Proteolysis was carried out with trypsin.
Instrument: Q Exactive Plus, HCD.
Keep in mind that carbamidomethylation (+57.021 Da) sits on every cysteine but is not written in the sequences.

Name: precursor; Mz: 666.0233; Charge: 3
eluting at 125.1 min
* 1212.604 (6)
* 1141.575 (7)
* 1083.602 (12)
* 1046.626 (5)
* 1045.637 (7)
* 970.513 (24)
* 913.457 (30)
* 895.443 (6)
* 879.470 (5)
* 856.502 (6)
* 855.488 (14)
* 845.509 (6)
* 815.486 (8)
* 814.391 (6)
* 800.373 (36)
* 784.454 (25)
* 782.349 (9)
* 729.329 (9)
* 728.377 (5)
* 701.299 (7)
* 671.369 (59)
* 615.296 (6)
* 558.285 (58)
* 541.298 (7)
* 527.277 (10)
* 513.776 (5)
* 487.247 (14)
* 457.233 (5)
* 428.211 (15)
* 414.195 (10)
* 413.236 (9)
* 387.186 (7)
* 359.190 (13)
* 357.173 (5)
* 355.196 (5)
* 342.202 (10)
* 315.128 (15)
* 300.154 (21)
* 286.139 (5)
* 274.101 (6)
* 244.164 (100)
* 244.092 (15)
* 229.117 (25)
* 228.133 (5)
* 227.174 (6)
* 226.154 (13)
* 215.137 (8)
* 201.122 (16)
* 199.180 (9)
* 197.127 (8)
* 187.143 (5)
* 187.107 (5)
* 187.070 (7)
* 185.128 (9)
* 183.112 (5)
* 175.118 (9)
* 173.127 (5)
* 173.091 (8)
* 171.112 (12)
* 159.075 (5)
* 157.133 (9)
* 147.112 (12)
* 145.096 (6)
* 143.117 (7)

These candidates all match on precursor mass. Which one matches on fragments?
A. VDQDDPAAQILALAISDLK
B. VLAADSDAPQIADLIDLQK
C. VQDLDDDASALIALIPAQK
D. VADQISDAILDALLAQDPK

Chosen: D (VADQISDAILDALLAQDPK). Matched b and y ions per candidate: 1 for A, 1 for B, 2 for C and 18 for D.

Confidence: 99%
Ion assignments: 147.112 (y1) | 244.164 (y2) | 359.190 (y3) | 487.247 (y4) | 558.285 (y5) | 671.369 (y6) | 784.454 (y7) | 855.488 (y8) | 970.513 (y9) | 1083.602 (y10) | 171.112 (b2) | 286.139 (b3) | 414.195 (b4) | 527.277 (b5) | 800.373 (b8) | 913.457 (b9) | 1141.575 (b11) | 1212.604 (b12) | 226.154 (y2-H2O) | 895.443 (b9-H2O) | 143.117 (a2) | 157.133 (AI-CO internal) | 159.075 (AD-CO internal) | 173.127 (IS-CO internal) | 183.112 (IS-H2O internal) | 185.128 (AI internal) | 187.070 (AD internal) | 199.180 (IL-CO internal) | 201.122 (IS internal) | 227.174 (IL internal) | 229.117 (LD internal) | 244.092 (DQ internal) | 274.101 (SDA internal) | 300.154 (DAI internal) | 315.128 (ADQ internal) | 342.202 (ILD internal) | 357.173 (DQI internal) | 387.186 (ISDA internal) | 413.236 (DAIL internal) | 428.211 (ADQI internal)